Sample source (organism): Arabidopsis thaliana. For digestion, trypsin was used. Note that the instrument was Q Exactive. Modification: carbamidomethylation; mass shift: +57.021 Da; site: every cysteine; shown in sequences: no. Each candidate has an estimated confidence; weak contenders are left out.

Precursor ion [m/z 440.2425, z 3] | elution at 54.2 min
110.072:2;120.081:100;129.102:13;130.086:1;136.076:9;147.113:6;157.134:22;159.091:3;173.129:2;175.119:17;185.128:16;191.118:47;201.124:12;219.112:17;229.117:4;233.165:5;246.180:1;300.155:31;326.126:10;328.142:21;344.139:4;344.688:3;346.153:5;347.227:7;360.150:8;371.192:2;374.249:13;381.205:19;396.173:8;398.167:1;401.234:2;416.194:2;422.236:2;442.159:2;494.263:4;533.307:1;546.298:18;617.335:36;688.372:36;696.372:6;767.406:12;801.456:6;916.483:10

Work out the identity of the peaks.
175.119 y1 +R, 374.249 y3 +AK, 546.298 y5 +GD, 617.335 y6 +A, 688.372 y7 +A, 344.688 y7^2, 801.456 y8 +L, 401.234 y8^2, 916.483 y9 +D, 494.263 y10^2 +A, 219.112 b2 +AF, 191.118 a2, 157.134 internal LA-28, 185.128 internal LA, 201.124 internal DL-28, 229.117 internal DL, 300.155 internal LAD, 371.192 internal ADLA, 120.081 immonium F

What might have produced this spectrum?
AFLADLAAGDAKR (secure)

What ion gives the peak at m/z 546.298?
The ion observed at m/z 546.298 is y5. It represents the last 5 residues (GDAKR), charge 1+.